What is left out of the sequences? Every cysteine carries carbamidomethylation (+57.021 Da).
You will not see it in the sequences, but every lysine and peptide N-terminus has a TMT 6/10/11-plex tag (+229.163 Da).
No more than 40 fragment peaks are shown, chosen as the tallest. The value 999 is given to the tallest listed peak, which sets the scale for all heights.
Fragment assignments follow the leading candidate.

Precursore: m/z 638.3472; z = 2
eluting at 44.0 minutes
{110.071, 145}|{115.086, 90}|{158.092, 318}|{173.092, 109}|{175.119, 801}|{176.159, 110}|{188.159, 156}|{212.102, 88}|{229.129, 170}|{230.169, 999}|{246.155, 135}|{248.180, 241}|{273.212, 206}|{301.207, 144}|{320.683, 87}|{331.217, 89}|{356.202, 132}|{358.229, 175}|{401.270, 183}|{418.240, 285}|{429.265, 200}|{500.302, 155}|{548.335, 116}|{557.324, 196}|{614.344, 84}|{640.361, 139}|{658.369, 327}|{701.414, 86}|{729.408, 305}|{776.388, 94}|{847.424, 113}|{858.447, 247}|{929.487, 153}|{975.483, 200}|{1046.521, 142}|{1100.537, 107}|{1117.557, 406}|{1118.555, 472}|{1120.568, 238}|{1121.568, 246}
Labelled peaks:
175.119,y1 +R
246.155,y2 +A
418.240,y4 +AT
776.388,y8
847.424,y9 +A
975.483,y11 +GA
301.207,b1 +A
358.229,b2 +G
429.265,b3 +A
500.302,b4 +A
557.324,b5 +G
658.369,b6 +T
729.408,b7 +A
858.447,b8 +E
929.487,b9 +A
158.092,y1-NH3
229.129,y2-NH3
640.361,b6-H2O
273.212,a1
401.270,a3
701.414,a7
173.092,int(TA)
230.169,tag ion
Candidates, best first:
#1 AGAAGTAEATAR	99%
Modified residues: only the fixed ones
Molecular formula: C49[13C]4H91N16[15N]O19
Precursor mass error: +1.3 ppm
Bond coverage: 11 of 11
Protein: Basal cell adhesion molecule (BCAM, P50895)
Protein positions: 129-140
Species: Homo sapiens
Precursor neutral mass: 1274.680 Da
Order not shown by the fragments: none

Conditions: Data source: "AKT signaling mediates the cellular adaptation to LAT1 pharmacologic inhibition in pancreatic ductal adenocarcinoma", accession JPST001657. In terms of species, the sample is from Homo sapiens. Sample details: strain: MIA PaCa-2; material: cells. The peptides come from proteins digested with trypsin. Measured on Q Exactive.